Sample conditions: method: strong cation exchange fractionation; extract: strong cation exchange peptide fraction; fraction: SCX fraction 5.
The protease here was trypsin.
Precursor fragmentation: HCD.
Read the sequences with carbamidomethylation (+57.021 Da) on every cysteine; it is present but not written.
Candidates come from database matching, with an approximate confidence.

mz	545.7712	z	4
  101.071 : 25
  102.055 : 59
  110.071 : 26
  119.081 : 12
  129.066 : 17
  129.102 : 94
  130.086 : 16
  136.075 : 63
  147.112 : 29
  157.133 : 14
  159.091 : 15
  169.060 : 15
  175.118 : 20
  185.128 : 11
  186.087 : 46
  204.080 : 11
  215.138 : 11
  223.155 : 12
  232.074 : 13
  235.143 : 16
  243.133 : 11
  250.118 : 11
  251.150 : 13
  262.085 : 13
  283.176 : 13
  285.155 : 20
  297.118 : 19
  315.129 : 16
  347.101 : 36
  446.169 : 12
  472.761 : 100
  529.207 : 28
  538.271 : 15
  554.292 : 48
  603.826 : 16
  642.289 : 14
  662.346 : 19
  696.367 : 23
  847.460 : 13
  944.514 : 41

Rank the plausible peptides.
CADVTLEGQVYPGKGGGSKEK
How sure: very high, 99%

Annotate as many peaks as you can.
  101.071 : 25 [imm(Q)]
  102.055 : 59 [imm(E)]
  110.071 : 26 [unassigned]
  119.081 : 12 [unassigned]
  129.066 : 17 [unassigned]
  129.102 : 94 [y1-H2O]
  130.086 : 16 [y1-NH3]
  136.075 : 63 [imm(Y)]
  147.112 : 29 [y1]
  157.133 : 14 [unassigned]
  159.091 : 15 [unassigned]
  169.060 : 15 [unassigned]
  175.118 : 20 [unassigned]
  185.128 : 11 [unassigned]
  186.087 : 46 [internal-GQ]
  204.080 : 11 [a2]
  215.138 : 11 [internal-TL]
  223.155 : 12 [unassigned]
  232.074 : 13 [b2]
  235.143 : 16 [unassigned]
  243.133 : 11 [internal-LE]
  250.118 : 11 [unassigned]
  251.150 : 13 [unassigned]
  262.085 : 13 [unassigned]
  283.176 : 13 [internal-PGK]
  285.155 : 20 [internal-GQV]
  297.118 : 19 [internal-EGQ-H2O]
  315.129 : 16 [internal-EGQ]
  347.101 : 36 [b3]
  446.169 : 12 [b4]
  472.761 : 100 [y10^2]
  529.207 : 28 [b5-H2O]
  538.271 : 15 [unassigned]
  554.292 : 48 [y11^2]
  603.826 : 16 [y12^2]
  642.289 : 14 [b6-H2O]
  662.346 : 19 [y7]
  696.367 : 23 [y14^2]
  847.460 : 13 [y9]
  944.514 : 41 [y10]

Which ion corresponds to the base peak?
The ion at m/z 472.761 is y10^2, corresponding to the last 10 residues (PGKGGGSKEK), charge 2+.